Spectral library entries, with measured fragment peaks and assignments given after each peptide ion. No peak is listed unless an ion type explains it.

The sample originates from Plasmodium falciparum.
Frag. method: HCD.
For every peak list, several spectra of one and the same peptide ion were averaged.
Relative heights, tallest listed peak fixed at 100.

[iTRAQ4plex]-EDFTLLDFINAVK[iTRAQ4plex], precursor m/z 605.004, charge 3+
- 145.108	11 whole tag
- 274.187	4 y1-NH3
- 291.214	100 y1
- 389.178	15 b2
- 390.283	71 y2
- 461.320	33 y3
- 536.248	15 b3
- 557.345	4 y4-H2O
- 558.337	18 y4-NH3
- 575.363	74 y4
- 619.284	53 b4-H2O
- 637.295	19 b4
- 671.421	7 y5-NH3
- 688.448	11 y5
- 732.370	21 b5-H2O
- 750.379	24 b5
- 863.461	9 b6
- 950.537	3 y7
- 978.489	37 b7
Estimated probability: 99%

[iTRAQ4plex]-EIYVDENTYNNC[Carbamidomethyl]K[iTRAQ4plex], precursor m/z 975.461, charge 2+
- 102.055	9 E immonium
- 136.076	48 Y immonium
- 145.109	50 whole tag
- 246.157	20 a1
- 274.153	50 b1
- 274.188	10 y1-NH3
- 291.216	100 y1
- 387.237	35 b2
- 451.248	16 y2
- 522.309	16 a3
- 550.301	35 b3
- 565.289	15 y3
- 679.338	14 y4
- 764.401	15 b5
- 1057.489	9 y7
- 1186.531	9 y8
- 1301.562	12 y9
Estimated probability: 99%

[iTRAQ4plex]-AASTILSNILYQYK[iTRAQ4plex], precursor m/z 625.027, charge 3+
- 101.071	6 Q immonium
- 136.076	67 Y immonium
- 145.109	13 whole tag
- 173.129	3 LS-CO internal
- 183.114	8 LS-H2O internal
- 184.073	4 SN-H2O internal
- 187.145	3 TI-CO internal
- 197.129	3 TI-H2O internal
- 199.181	6 IL-CO internal
- 200.140	9 NI-CO internal
- 201.124	7 LS internal
- 202.083	16 SN internal
- 215.140	3 TI internal
- 227.176	4 IL internal
- 228.135	8 NI internal
- 249.161	11 LY-CO internal
- 277.156	5 LY internal
- 287.186	5 b2
- 291.216	94 y1
- 292.130	13 YQ internal
- 297.157	5 LSN-H2O internal
- 315.168	9 LSN internal
- 356.207	4 b3-H2O
- 374.217	8 b3
- 405.215	4 LYQ internal
- 454.280	100 y2
- 457.255	39 b4-H2O
- 475.266	43 b4
- 553.313	10 y13+++
- 560.356	8 a5
- 564.330	17 y3-H2O
- 565.312	43 y3-NH3
- 570.340	44 b5-H2O
- 582.340	27 y3
- 588.350	88 b5
- 701.435	45 b6
- 745.404	82 y4
- 770.457	34 b7-H2O
- 788.468	17 b7
- 858.489	45 y5
- 874.517	5 a8
- 884.501	27 b8-H2O
- 902.511	34 b8
- 971.576	5 y6
- 1015.596	10 b9
Estimated probability: 99%

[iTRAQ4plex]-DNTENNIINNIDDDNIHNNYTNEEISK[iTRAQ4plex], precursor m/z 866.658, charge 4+
- 102.055	18 E immonium
- 110.072	33 H immonium
- 136.076	85 Y immonium
- 145.109	21 whole tag
- 173.129	5 IS-CO internal
- 183.114	10 IS-H2O internal
- 198.088	7 NT-H2O internal
- 200.140	23 NI-CO internal
- 201.099	6 NN-CO internal
- 201.124	12 IS internal
- 202.083	13 DN-CO internal
- 215.140	7 EI-CO internal
- 216.099	13 NT internal
- 226.083	13 EN-H2O internal
- 228.135	28 NI internal
- 229.094	45 NN internal
- 229.119	8 ID internal
- 230.078	25 DN internal
- 241.083	9 EE-H2O internal
- 243.135	9 EI internal
- 244.094	19 EN internal
- 252.110	7 HN internal
- 259.093	5 EE internal
- 260.137	7 b1
- 278.115	7 NY internal
- 291.216	100 y1
- 342.179	16 NNI internal
- 343.162	9 NID internal
- 374.181	8 b2
- 378.249	55 y2
- 457.217	11 b3-H2O
- 460.134	7 DDDN internal
- 475.229	10 b3
- 491.333	25 y3
- 604.273	27 b4
- 620.376	15 y4
- 718.315	27 b5
- 746.865	12 y11++
- 749.419	9 y5
- 804.364	9 a6
- 815.334	13 b6-NH3
- 832.359	85 b6
- 863.464	12 y6
- 928.417	7 b7-NH3
- 945.443	33 b7
- 964.513	13 y7
- 1024.458	8 y16-NH3++
- 1032.970	11 y16++
- 1127.576	8 y8
- 1241.618	9 y9
- 1355.664	12 y10
- 1492.723	7 y11
Estimated probability: 99%

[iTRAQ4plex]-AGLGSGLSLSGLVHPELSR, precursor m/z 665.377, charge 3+
- 110.072	4 H immonium
- 145.108	6 whole tag
- 158.092	4 y1-NH3
- 173.129	3 LS-CO internal
- 175.119	6 y1
- 183.113	2 LS-H2O internal
- 199.108	3 PE-CO internal
- 201.124	2 LS internal
- 227.103	4 PE internal
- 235.119	4 HP internal
- 237.135	3 VH internal
- 240.135	2 LGS-H2O internal
- 245.128	2 y2-NH3
- 258.145	2 LGS internal
- 273.169	3 b2
- 358.258	10 a3
- 360.693	4 y6-H2O++
- 375.236	10 y3
- 386.253	7 b3
- 443.275	8 b4
- 502.313	2 a5
- 504.280	8 y4
- 512.296	7 b5-H2O
- 530.307	7 b5
- 547.801	3 y10++
- 569.318	13 b6-H2O
- 583.320	3 y5-H2O
- 584.304	5 y5-NH3
- 587.328	31 b6
- 601.332	100 y5
- 659.708	2 precursor-NH3+++
- 672.418	7 a7
- 697.404	2 b14++
- 700.413	18 b7
- 720.378	3 y6-H2O
- 721.371	2 y6-NH3
- 738.391	29 y6
- 759.451	2 a8
- 769.435	19 b8-H2O
- 787.445	15 b8
- 837.459	13 y7
- 882.519	4 b9-H2O
- 900.529	2 b9
- 950.544	2 y8
- 1007.566	5 y9
- 1026.573	3 b11-H2O
- 1044.585	5 b11
- 1094.597	4 y10
Estimated probability: 99%